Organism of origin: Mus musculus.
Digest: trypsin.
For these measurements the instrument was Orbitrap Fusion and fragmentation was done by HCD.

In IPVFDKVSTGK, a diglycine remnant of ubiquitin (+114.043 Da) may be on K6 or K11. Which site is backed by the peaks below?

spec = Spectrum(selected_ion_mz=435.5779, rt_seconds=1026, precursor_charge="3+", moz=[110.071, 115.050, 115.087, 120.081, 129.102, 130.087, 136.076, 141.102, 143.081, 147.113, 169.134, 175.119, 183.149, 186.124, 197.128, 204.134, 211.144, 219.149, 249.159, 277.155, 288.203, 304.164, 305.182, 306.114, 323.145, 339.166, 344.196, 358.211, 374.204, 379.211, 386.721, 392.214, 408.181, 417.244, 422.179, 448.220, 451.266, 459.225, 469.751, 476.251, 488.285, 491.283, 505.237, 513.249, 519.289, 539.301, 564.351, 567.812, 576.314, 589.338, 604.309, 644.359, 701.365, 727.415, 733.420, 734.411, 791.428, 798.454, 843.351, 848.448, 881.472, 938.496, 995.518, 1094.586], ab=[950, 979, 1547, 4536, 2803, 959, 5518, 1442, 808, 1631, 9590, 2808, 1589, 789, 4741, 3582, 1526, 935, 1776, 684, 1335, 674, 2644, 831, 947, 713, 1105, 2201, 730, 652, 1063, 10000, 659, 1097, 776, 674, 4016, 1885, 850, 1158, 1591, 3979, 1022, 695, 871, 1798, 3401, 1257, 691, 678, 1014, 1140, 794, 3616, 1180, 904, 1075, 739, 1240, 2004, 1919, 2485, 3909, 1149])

K6 fits y2 at 204.134, y4 at 392.214 and y5 at 491.283; the alternative, K11, fails to. The site is K6, and the peptide is written IPVFDK(+114.04)VSTGK.

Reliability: very high, 99%
Marked peaks: y1 at 147.113 | y2 at 204.134 | y3 at 305.182 | y4 at 392.214 | y5 at 491.283 | y6 at 733.420 | y7 at 848.448 | y8 at 995.518 | y9 at 1094.586 | b2 at 211.144 | y1-H2O at 129.102 | y1-NH3 at 130.087 | y2-H2O at 186.124 | y4-H2O at 374.204 | y6-H2O++ at 358.211 | a2 at 183.149 | int(PVF) at 344.196 | int(PVFD) at 459.225 | int(FDK(+114.04)) at 505.237 | int(VFDK(+114.04)) at 604.309 | int(PVFDK(+114.04)) at 701.365 | F immonium at 120.081